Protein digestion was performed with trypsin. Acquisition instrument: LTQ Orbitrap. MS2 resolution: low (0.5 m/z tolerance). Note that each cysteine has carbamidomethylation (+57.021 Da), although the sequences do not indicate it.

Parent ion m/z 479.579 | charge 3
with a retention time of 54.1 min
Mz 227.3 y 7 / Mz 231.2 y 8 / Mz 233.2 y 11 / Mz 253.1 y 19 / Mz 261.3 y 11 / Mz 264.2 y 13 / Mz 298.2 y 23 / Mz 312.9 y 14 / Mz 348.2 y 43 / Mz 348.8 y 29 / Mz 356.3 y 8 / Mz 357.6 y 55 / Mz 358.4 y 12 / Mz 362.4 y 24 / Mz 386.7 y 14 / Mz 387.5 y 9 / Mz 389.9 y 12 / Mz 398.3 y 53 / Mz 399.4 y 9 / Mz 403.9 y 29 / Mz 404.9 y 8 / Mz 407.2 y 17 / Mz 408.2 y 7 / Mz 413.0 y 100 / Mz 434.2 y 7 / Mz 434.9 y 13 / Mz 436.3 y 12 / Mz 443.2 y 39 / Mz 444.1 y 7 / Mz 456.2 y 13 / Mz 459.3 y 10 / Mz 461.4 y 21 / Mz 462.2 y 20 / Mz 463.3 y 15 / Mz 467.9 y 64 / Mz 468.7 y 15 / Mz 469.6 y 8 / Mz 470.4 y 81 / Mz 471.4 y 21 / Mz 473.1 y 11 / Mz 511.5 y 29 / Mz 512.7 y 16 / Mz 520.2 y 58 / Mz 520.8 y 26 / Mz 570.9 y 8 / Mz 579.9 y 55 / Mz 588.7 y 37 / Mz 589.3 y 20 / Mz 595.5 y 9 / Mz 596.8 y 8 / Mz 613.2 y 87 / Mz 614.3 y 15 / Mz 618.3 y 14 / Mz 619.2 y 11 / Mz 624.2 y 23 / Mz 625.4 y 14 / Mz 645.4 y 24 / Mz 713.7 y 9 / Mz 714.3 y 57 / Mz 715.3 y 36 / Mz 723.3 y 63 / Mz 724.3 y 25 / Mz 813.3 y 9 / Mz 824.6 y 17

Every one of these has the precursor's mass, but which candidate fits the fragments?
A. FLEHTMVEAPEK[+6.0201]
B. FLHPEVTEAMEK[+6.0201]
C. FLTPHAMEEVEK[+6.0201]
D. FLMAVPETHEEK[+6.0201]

B, namely FLHPEVTEAMEK[+6.0201]. Ion types: b and y; matched: 7 for A, 18 for B, 7 for C and 5 for D.

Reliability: 99%
Assigned peaks:
y6^2+ 357.6
b6^2+ 362.4
b3 398.3
b3 iso1 399.4
y7^2+ 407.2
y3 or b7^2+ 413.0
y9^2+ 520.2
y10^2+ 588.7
y5 613.2
y5 iso1 614.3
b5 624.2
y11^2+ 645.4
y6 714.3
b6 723.3
b6 iso1 724.3
y7 813.3